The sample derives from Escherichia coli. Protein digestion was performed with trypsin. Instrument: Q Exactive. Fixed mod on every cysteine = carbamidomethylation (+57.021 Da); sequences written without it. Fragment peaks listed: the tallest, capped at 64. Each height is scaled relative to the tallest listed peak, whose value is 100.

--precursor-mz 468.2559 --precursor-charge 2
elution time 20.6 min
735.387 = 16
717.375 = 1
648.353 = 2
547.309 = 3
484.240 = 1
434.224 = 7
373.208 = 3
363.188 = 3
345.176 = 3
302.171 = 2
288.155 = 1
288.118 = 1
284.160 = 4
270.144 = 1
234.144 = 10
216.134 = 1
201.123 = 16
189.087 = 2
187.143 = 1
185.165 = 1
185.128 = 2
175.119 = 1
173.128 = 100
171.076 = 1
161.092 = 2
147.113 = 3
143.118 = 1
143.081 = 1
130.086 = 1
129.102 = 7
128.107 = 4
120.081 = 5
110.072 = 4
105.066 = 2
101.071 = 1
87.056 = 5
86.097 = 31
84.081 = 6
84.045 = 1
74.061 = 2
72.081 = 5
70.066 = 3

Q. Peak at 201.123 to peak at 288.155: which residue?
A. Between the peaks lies a gap of 87.032, matching serine (S), for which the residue mass is 87.032.

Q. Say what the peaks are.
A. 147.113 is y1+, 234.144 is y2+, 363.188 is y3+, 434.224 is y4+, 547.309 is y5+, 648.353 is y6+, 735.387 is y7+, 201.123 is b2+, 288.155 is b3+, 129.102 is y1-H2O+, 130.086 is y1-NH3+, 216.134 is y2-H2O+, 345.176 is y3-H2O+, 717.375 is y7-H2O+, 270.144 is b3-H2O+, 173.128 is a2+, 161.092 is int(ST-CO), 171.076 is int(ST-H2O), 185.128 is int(IA), 189.087 is int(ST), 284.160 is int(IST-H2O), 288.118 is int(AES), 302.171 is int(IST), 373.208 is int(STIA), 74.061 is imm. T, 84.045 is imm. E-H2O, 84.081 is imm. K-NH3, 86.097 is imm. L/I

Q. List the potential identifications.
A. SISTIAESK 99%